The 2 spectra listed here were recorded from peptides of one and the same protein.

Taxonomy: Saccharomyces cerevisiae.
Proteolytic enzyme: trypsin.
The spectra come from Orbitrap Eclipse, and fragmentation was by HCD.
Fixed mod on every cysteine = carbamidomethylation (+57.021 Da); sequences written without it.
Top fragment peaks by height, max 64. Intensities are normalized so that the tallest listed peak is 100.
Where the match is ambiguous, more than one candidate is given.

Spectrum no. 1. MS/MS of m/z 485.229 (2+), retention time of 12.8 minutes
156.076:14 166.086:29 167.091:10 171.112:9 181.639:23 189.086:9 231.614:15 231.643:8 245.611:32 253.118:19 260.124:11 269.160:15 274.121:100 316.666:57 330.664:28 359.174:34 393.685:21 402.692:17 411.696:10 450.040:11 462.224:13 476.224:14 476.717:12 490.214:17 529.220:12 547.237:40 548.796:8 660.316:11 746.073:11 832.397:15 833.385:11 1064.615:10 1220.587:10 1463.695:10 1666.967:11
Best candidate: HGTGHGIGSF [0.99]
Ions assigned: {"b(6)++": 274.121, "b(6)": 547.237, "b(8)++": 359.174, "b(5)++": 245.611, "y(1)": 166.086, "b(7)++": 330.664, "b(9)-H2O++": 393.685, "y(2)": 253.118, "b(9)++": 402.692, "b(5)": 490.214, "y(9)": 832.397, "p-H2O++": 476.224, "b(6)-H2O": 529.220, "p-NH3++": 476.717, "b(7)": 660.316, "a(2)": 167.091, "int GI": 171.112}

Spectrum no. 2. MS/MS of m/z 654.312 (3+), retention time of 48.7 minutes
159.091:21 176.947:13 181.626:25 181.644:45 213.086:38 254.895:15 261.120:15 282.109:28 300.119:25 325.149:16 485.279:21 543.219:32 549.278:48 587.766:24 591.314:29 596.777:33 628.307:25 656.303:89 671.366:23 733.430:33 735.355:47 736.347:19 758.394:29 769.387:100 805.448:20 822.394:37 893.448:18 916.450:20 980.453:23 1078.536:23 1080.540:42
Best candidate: EHEFLIPDSASWQM(+15.99)VR [0.99]
Ions assigned: {"b(6)": 769.387, "b(5)": 656.303, "y(4)": 549.278, "y(5)": 735.355, "int PD": 213.086, "y(6)": 822.394, "y(10)++": 596.777, "b(4)": 543.219, "y(6)-CH4SO": 758.394, "int PDS-H2O": 282.109, "a(5)": 628.307, "int PDS": 300.119, "y(10)-H2O++": 587.766, "y(8)": 980.453, "y(5)-CH4SO": 671.366, "immonium W": 159.091, "y(4)-CH4SO": 485.279, "y(15)++": 916.450}

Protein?
Putative Xaa-Pro aminopeptidase FRA1 (FRA1, Q07825).

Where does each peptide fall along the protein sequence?
EHEFLIPDSASWQMVR (406-421), HGTGHGIGSF (621-630).

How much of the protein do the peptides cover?
Together they cover 26 out of 749 residues (3%).